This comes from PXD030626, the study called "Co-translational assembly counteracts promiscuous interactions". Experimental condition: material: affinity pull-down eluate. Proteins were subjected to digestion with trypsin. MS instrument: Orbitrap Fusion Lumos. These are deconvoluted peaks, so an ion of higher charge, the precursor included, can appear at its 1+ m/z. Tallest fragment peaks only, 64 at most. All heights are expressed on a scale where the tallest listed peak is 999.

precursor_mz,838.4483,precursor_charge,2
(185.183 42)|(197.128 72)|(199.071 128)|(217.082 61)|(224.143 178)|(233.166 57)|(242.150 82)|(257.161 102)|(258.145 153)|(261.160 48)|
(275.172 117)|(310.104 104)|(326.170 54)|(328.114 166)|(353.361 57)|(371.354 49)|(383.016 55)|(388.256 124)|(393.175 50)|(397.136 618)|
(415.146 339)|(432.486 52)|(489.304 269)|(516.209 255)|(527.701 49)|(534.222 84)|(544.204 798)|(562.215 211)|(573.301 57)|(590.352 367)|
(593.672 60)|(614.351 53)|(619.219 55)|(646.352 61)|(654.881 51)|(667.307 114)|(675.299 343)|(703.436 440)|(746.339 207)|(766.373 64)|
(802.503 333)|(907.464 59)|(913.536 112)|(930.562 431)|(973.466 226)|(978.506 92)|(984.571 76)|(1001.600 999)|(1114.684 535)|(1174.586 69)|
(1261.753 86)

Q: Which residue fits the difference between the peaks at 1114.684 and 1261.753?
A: The separation is 147.069, consistent with phenylalanine (F) at residue mass 147.068.

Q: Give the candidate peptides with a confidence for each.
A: [-17.0265]-QSESFLAQVLTTIQK, confident

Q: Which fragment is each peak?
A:
- b2+, 199.071
- int SE, 217.082
- int FL-CO, 233.166
- int IQ, 242.150
- y2-H2O+, 257.161
- y2-NH3+, 258.145
- int FL, 261.160
- y2+, 275.172
- b3-H2O+, 310.104
- b3+, 328.114
- y3+, 388.256
- b4-H2O+, 397.136
- b4+, 415.146
- y4+, 489.304
- a5+, 534.222
- b5-H2O+, 544.204
- b5+, 562.215
- y5+, 590.352
- b6+, 675.299
- y6+, 703.436
- b7+, 746.339
- y7+, 802.503
- y8-NH3+, 913.536
- y8+, 930.562
- b9+, 973.466
- y9-NH3+, 984.571
- y9+, 1001.600
- y10+, 1114.684
- y11+, 1261.753

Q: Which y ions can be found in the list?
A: y2, y3, y4, y5, y6, y7, y8, y9, y10 and y11.